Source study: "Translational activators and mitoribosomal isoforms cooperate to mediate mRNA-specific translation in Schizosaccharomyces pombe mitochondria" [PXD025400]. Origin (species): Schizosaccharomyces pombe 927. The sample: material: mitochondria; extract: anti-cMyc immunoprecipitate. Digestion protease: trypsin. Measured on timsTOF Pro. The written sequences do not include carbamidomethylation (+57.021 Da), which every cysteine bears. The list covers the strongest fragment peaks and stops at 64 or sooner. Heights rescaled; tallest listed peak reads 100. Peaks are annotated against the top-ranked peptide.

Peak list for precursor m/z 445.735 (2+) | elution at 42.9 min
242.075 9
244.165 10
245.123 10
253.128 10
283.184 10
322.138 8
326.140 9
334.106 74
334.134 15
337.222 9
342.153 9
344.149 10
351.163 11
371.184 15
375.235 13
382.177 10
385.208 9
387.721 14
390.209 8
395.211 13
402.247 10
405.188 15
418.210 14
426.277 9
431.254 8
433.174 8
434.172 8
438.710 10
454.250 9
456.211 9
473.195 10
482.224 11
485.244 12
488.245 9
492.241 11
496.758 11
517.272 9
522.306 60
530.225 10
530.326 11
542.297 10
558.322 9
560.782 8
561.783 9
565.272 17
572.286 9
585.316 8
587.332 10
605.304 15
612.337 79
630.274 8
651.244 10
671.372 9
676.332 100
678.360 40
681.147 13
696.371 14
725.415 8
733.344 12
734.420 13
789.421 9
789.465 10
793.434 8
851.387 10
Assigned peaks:
y2 +PK	244.165
y6	676.332
y7 +L	789.421
y7^2+	395.211
y6-CH4SO	612.337
y7-CH4SO	725.415
b5-H2O	530.225
Candidate: TLADM(+15.99)VPK
Confidence: secure, 99%
Chemical formula: C38H67N9O13S
Calculated monoisotopic mass: 889.4579 Da
Explained intensity: 24%
Bonds covered: 3 of 7
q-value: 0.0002
Species: Schizosaccharomyces pombe
Measured neutral mass: 889.455 Da
Residues whose order the peaks leave open: A3-V6, P7-K8